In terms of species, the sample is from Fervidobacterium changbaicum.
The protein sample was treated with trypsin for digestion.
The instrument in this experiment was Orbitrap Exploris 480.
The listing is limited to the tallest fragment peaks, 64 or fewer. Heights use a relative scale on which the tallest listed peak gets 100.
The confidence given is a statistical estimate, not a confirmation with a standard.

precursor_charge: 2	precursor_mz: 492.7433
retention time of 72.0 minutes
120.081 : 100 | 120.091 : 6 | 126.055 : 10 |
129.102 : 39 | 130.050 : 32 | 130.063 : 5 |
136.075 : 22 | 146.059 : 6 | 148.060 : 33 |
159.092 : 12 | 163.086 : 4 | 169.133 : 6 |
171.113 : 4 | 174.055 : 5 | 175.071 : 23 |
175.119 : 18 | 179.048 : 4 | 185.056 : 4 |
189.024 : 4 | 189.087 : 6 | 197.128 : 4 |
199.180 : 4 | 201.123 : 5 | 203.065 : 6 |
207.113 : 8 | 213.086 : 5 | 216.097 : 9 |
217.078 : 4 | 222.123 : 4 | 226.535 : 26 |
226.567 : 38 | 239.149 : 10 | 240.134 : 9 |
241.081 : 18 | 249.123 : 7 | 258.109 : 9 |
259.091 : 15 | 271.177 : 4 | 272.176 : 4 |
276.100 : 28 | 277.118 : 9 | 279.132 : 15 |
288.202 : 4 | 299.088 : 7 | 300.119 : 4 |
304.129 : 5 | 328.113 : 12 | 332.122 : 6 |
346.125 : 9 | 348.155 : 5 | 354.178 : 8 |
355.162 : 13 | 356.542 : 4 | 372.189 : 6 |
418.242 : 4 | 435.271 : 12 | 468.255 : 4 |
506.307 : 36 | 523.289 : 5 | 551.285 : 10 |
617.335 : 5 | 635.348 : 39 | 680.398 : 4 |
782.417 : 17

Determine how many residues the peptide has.
Residues: 8.

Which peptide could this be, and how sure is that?
1. DSFEAFIR: high, 99%

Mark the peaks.
F immonium = 120.081; a2 = 175.071; y1 = 175.119; b2-H2O = 185.056; b2 = 203.065; y2-NH3 = 271.177; y2 = 288.202; b3-H2O = 332.122; int(FEA) = 348.155; y3-NH3 = 418.242; y3 = 435.271; y4 = 506.307; y5-H2O = 617.335; y5 = 635.348; y6 = 782.417

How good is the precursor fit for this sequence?
Expected m/z 492.7429; deviation +0.8 ppm.

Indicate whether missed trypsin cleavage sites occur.
It has none.

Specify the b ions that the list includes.
b2.

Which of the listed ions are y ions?
y1, y2, y3, y4, y5 and y6.